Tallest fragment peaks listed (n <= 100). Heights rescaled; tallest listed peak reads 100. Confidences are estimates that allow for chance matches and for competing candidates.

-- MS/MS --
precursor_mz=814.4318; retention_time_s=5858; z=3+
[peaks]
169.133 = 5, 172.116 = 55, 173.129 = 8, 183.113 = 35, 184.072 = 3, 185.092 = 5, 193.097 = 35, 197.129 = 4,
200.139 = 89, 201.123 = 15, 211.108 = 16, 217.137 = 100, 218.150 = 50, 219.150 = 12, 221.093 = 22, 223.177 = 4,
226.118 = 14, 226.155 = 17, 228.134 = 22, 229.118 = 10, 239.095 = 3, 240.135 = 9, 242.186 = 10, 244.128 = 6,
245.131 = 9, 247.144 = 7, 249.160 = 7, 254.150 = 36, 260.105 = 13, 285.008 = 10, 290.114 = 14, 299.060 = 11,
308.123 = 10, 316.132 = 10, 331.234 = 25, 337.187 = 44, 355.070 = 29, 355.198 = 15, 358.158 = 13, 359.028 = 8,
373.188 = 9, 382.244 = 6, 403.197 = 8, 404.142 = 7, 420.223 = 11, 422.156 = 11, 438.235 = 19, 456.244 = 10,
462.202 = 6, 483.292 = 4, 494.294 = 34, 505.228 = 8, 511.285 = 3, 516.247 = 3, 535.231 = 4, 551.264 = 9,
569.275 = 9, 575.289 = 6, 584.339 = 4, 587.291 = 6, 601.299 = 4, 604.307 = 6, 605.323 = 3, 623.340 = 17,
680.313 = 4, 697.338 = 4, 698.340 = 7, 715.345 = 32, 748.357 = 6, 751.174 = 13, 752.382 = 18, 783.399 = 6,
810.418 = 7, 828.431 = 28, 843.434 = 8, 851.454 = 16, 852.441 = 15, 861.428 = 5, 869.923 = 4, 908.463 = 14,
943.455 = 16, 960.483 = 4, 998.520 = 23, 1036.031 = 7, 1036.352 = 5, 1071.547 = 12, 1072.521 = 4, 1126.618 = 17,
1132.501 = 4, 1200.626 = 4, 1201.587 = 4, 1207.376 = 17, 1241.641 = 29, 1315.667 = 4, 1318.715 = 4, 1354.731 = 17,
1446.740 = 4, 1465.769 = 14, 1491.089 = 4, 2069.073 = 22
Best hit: MIKPGVTTMQIDKFVEEYLAK (very strong, 99%)
Mods: none
Calculated monoisotopic mass: 2440.2746 Da
Error: -0.4 ppm
Explained intensity: 43%
Bond coverage: 13 of 20
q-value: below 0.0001
Protein match: Methionine aminopeptidase (map, A0A0B6AT76)
Location: 30-50
Order not shown by the fragments: M1-I2, P4-V6, T7-Q10, A20-K21
Matched peaks: y2-H2O at 200.139, y2-NH3 at 201.123, a2 at 217.137, y2 at 218.150, b2 at 245.131, internal-PGV at 254.150, y3 at 331.234, internal-PGVT at 355.198, internal-MQI at 373.188, internal-KPGV at 382.244, internal-EEY at 422.156, internal-PGVTT at 456.244, internal-TTMQ at 462.202, y4 at 494.294, internal-FVEE at 505.228, y5-H2O at 605.323, y5 at 623.340, y6 at 752.382, y7 at 851.454, y15(2+) at 908.463, y8 at 998.520, y9 at 1126.618, y10 at 1241.641, b12 at 1315.667, y11 at 1354.731, y12-NH3 at 1465.769, y18 at 2069.073

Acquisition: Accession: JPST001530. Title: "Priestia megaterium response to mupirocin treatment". Material from Priestia megaterium NBRC 15308 = ATCC 14581 was analysed. The sample: strain: NBRC 15308 (ATCC 14581). The proteins were cleaved with trypsin. The peptides were measured on Q Exactive.